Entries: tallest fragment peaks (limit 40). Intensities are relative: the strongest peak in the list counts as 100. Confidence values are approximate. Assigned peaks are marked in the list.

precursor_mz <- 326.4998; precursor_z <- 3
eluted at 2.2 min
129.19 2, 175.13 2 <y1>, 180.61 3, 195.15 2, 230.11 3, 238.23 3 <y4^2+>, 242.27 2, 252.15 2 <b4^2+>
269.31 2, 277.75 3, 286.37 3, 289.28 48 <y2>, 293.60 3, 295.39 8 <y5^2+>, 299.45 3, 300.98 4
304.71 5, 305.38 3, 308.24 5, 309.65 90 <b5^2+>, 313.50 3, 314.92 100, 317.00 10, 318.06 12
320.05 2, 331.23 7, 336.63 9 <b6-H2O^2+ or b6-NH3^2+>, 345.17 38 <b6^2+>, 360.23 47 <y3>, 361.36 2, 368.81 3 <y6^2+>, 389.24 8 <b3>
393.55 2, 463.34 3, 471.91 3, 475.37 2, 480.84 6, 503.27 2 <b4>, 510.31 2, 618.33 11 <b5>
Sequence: KLM[Oxidation]NDANR
Match confidence: 0.99
Formula: C38H68N14O14S; Matched intensity: 58%; Bonds covered: 6 of 7; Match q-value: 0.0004; Stretches of unproven order: K1-L2

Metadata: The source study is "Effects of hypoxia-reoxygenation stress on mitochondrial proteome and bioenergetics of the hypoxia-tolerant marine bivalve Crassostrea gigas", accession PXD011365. Species sampled: Magallana gigas. Experimental condition: material: gill mitochondria. The peptides come from proteins digested with trypsin. Method used for fragmentation: CID. Fragment tolerance: 0.5 m/z.